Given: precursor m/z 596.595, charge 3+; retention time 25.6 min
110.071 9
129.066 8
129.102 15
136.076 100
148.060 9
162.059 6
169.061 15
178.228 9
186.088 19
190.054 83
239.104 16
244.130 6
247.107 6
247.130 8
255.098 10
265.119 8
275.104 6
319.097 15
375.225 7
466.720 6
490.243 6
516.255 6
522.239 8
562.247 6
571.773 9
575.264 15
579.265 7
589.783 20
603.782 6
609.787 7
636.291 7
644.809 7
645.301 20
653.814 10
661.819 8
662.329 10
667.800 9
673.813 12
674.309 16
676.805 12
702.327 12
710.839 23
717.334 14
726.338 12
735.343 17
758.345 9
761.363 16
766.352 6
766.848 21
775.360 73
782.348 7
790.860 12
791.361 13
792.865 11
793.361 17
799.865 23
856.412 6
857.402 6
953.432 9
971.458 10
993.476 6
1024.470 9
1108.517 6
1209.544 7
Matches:
1. (ac)-M(ox)EYQGQHGHATDKVE (confidence 0.99)
Modified residues: acetylation on the N-terminus and oxidation on M1
Chemical formula: C74H110N22O28S
Taxon: Hordeum vulgare
Peak labels: 110.071 is immonium H; 136.076 is immonium Y; 148.060 is y1; 162.059 is a1; 186.088 is int(QG); 190.054 is b1; 244.130 is int(DK); 247.130 is y2; 255.098 is b2-CH4SO; 319.097 is b2; 375.225 is y3; 575.264 is precursor-CH4SO 3+; 589.783 is y11 2+; 644.809 is y12-H2O 2+; 653.814 is y12 2+; 662.329 is y6; 726.338 is y13-H2O 2+; 735.343 is y13 2+; 790.860 is y14-H2O 2+; 791.361 is y14-NH3 2+; 799.865 is y14 2+; 856.412 is y8; 993.476 is y9

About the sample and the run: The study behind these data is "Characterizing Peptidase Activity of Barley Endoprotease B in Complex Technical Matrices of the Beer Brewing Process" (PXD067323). Species in the dataset: Hordeum vulgare subsp. vulgare and Komagataella phaffii. Digestion protocol: none (no protease). Instrument: Orbitrap Fusion Lumos; fragmentation: HCD.